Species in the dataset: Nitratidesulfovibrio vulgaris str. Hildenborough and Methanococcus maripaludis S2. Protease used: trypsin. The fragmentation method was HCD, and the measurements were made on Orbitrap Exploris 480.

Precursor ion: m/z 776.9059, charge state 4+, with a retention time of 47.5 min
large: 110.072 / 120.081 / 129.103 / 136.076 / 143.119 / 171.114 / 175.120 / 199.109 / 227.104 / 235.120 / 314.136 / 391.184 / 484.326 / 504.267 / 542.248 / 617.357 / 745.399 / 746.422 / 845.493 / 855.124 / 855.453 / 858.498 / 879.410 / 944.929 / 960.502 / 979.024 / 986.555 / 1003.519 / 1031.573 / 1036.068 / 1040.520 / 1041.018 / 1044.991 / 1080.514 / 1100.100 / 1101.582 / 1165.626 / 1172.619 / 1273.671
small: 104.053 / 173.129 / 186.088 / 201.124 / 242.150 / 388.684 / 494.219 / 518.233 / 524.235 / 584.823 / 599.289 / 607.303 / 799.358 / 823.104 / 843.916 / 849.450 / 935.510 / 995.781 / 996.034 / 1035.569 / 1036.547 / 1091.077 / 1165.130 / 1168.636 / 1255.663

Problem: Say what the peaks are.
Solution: 175.120 [y1 +R] | 484.326 [y4 +PLV] | 746.422 [y6 +FD] | 845.493 [y7 +V] | 1031.573 [y8 +W] | 1168.636 [y9 +H] | 584.823 [y9^2+] | 1255.663 [y10 +S] | 935.510 [y16^2+] | 979.024 [y17^2+ +S] | 1035.569 [y18^2+ +L] | 855.124 [y22^3+] | 227.104 [b2 +PE] | 314.136 [b3 +S] | 542.248 [b5 +LD] | 388.684 [b7^2+ +PH] | 518.233 [b9^2+ +MQ] | 1091.077 [y19-NH3^2+] | 1273.671 [y22-NH3^2+] | 524.235 [b5-H2O] | 199.109 [a2] | 173.129 [internal SL-CO] | 201.124 [internal SL] | 235.120 [internal PH] | 242.150 [internal QL] | 494.219 [internal PHMQ] | 607.303 [internal PHMQL] | 104.053 [Imm-M] | 110.072 [Imm-H] | 120.081 [Imm-F] | 136.076 [Imm-Y] | 855.453 [y22^3+ isotope] | 1036.068 [y18^2+ isotope]

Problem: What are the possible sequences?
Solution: PESLDPHMQLSGPILAYSHWVFDPLVR - 0.99

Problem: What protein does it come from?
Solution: Oligopeptide/dipeptide ABC transporter, periplasmic oligopeptide/dipeptide-binding protein (DVU_0169, Q72FP4, Nitratidesulfovibrio vulgaris), residues 38 to 64.

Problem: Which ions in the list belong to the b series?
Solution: b2, b3, b5, b7 and b9.